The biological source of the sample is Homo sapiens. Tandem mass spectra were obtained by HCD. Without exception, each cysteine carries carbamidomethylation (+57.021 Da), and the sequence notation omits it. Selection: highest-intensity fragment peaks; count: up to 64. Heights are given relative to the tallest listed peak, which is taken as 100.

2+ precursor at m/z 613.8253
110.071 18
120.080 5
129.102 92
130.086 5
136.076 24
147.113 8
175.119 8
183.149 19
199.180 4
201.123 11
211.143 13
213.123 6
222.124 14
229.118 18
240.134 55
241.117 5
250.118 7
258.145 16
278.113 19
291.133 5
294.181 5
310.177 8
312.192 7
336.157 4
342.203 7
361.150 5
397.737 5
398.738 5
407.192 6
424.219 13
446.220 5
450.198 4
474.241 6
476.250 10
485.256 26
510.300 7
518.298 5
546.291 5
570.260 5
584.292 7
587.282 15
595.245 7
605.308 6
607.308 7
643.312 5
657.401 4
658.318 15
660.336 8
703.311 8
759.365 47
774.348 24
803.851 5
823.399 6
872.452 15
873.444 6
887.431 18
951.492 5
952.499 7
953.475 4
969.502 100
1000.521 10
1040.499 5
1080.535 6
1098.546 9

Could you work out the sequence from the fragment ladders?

Precursor neutral mass is 1225.636 Da (m/z 613.8253, charge state 2+).

y-ion ladder, read starting at the C-terminus, from H2O plus a proton (19.018):
y1 147.113: +128.095 = K
y2 310.177: +163.064 = Y
y3 424.219: +114.042 = N
y4 587.282: +163.063 = Y
y5 658.318: +71.036 = A
y6 759.365: +101.047 = T
y7 872.452: +113.087 = L/I
y8 969.502: +97.050 = P
y9 1098.546: +129.044 = E
What is left from the last y ion to MH+: 128.10 = K

b-ion ladder, read starting at the N-terminus, from a single proton (1.007):
b2 258.145: +257.138 = possibly E + K, or R + T (order not shown)
b(n) 1080.535: +822.390 = a gap, left open
Gap between the last b ion and the whole peptide (MH+, less water): 128.10 = K

KEPLTAYNYK, calculated mass 1225.634 Da, is the peptide that was matched. These steps cannot tell L from I.

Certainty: 99%
Fragment ions: 129.102 = y(1)-H2O, 130.086 = y(1)-NH3, 136.076 = Imm-Y, 147.113 = y(1), 183.149 = internal-PL-CO, 211.143 = internal-PL, 240.134 = b(2)-H2O, 241.117 = b(2)-NH3, 250.118 = internal-YN-CO, 258.145 = b(2), 278.113 = internal-YN, 294.181 = internal-PLT-H2O, 310.177 = y(2), 312.192 = internal-PLT, 336.157 = internal-TAY, 407.192 = y(3)-NH3, 424.219 = y(3), 450.198 = internal-TAYN, 476.250 = y(8)-H2O 2+, 485.256 = y(8) 2+, 546.291 = internal-PLTAY, 570.260 = y(4)-NH3, 587.282 = y(4), 605.308 = precursor-NH3 2+, 658.318 = y(5), 660.336 = internal-PLTAYN, 759.365 = y(6), 872.452 = y(7), 951.492 = y(8)-H2O, 969.502 = y(8), 1080.535 = b(9), 1098.546 = y(9)